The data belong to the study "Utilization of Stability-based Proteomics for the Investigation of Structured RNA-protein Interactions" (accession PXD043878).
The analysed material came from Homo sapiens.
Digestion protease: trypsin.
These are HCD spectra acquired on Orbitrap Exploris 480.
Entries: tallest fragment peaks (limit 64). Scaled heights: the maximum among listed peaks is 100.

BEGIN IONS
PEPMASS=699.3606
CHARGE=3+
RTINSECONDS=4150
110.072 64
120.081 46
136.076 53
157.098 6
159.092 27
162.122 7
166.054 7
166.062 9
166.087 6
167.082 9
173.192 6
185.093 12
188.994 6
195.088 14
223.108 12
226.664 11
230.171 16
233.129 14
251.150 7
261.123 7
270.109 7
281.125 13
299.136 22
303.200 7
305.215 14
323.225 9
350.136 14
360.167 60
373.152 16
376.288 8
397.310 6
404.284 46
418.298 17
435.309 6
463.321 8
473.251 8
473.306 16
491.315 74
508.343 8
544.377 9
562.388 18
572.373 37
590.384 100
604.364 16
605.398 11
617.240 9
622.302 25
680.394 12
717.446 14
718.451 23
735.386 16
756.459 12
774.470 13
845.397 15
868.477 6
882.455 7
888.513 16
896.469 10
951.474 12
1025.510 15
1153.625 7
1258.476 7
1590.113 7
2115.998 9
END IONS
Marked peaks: y1 = 166.087, y2 = 223.108, y3 = 360.167, y4 = 473.251, y7 = 845.397, b1 = 404.284, b2 = 491.315, b3 = 590.384, b5 = 774.470, b6 = 888.513, b2-H2O = 473.306, b3-H2O = 572.373, b5-H2O = 756.459, a1 = 376.288, a2 = 463.321, a3 = 562.388, internal PS-CO = 157.098, internal PS-H2O = 167.082, internal PS = 185.093, internal HG = 195.088, internal LH = 251.150, internal PSN-H2O = 281.125, internal PSN = 299.136, internal YGE = 350.136, internal GEW = 373.152, imm H = 110.072, imm F = 120.081, imm Y = 136.076, imm W = 159.092, tag ion = 305.215
Possible sequences:
  (tmtpro)-VSVPSNLSYGEWLHGF (99%)
Theoretical neutral mass: 2095.0699 Da; Error: -4.7 ppm; Share of listed intensity explained: 68%; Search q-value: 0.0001; Source protein: Kinectin (KTN1, Q86UP2); Location: 1083-1098; Species: Homo sapiens; Neutral mass: 2095.060 Da; Cleavage: one end was not made by the enzyme; Stretches of unproven order: P4-S5, L7-Y9, G10-W12